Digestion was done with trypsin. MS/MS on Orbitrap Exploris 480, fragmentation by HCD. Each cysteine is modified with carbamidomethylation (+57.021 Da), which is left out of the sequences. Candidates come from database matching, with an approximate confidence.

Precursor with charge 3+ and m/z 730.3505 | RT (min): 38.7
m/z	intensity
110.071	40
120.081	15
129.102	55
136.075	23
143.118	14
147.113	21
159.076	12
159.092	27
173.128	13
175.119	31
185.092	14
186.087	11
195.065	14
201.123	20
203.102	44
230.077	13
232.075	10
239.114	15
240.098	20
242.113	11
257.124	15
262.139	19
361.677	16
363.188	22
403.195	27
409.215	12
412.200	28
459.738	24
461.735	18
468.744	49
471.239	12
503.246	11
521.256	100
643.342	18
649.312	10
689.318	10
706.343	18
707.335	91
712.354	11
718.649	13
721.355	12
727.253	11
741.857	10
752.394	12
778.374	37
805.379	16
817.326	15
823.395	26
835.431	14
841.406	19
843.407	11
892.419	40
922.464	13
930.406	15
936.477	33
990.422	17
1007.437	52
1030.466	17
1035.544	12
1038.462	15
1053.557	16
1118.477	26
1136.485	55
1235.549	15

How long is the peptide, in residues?
Its length is 20 residues.

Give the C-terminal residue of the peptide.
The residue is lysine (K).

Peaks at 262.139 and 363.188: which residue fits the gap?
The gap amounts to 101.049; the matching residue is threonine (T) at residue mass 101.048.

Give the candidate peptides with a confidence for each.
IPTTHTTTTVEDNAWGTTDK
Confidence: high

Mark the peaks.
521.256 → y5
707.335 → y6
129.102 → y1-H2O
1136.485 → y10
1007.437 → y9
468.744 → b9-H2O²⁺
203.102 → int. TT
110.071 → immonium H
892.419 → y8
778.374 → y7
936.477 → b9-H2O
159.092 → immonium W
1118.477 → y10-H2O
363.188 → y3
147.113 → y1
201.123 → int. TV
262.139 → y2
706.343 → b13²⁺
990.422 → y9-NH3
1053.557 → b10
239.114 → int. TH
1235.549 → y11
835.431 → b8-H2O
185.092 → int. TT-H2O
230.077 → int. DN
173.128 → int. TV-CO
159.076 → int. GT
752.394 → b7
1035.544 → b10-H2O
503.246 → y5-H2O
186.087 → int. NA
649.312 → b12²⁺
689.318 → y6-H2O
741.857 → b14²⁺

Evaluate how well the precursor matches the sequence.
Theoretical m/z = 730.3501, thus error = +0.6 ppm.

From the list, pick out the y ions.
y1, y2, y3, y5, y6, y7, y8, y9, y10 and y11.